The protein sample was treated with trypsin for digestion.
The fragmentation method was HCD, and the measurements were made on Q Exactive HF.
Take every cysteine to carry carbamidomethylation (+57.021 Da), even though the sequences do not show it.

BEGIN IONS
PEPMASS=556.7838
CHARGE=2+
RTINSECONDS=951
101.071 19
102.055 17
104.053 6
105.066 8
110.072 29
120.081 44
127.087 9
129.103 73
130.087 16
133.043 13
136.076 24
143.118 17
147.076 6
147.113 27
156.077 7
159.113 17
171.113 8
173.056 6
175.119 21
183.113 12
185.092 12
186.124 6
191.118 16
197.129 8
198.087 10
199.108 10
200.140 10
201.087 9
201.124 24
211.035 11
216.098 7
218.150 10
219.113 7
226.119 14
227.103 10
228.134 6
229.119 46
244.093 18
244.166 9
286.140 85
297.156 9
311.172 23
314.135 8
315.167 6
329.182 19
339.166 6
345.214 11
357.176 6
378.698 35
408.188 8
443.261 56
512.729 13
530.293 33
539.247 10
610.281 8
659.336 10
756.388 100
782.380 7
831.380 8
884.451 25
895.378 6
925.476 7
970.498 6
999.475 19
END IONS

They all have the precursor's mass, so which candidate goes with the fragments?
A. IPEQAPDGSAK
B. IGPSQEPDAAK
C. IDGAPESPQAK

Answer: C

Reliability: 0.99
Peak assignments: [(101.071, "imm(Q)"), (102.055, "imm(E)"), (129.103, "y1-H2O"), (130.087, "y1-NH3"), (147.113, "y1"), (173.056, "int DG"), (185.092, "int SP"), (199.108, "int PE-CO"), (200.140, "y2-H2O"), (201.124, "a2"), (218.150, "y2"), (226.119, "int PQ"), (227.103, "int PE"), (229.119, "b2"), (244.093, "int DGA"), (286.140, "b3"), (297.156, "int PQA"), (314.135, "int PES"), (329.182, "y3-NH3"), (339.166, "b4-H2O"), (357.176, "b4"), (378.698, "y7++"), (443.261, "y4"), (530.293, "y5"), (539.247, "int PESPQ"), (610.281, "int PESPQA"), (659.336, "y6"), (756.388, "y7"), (884.451, "y9"), (999.475, "y10")]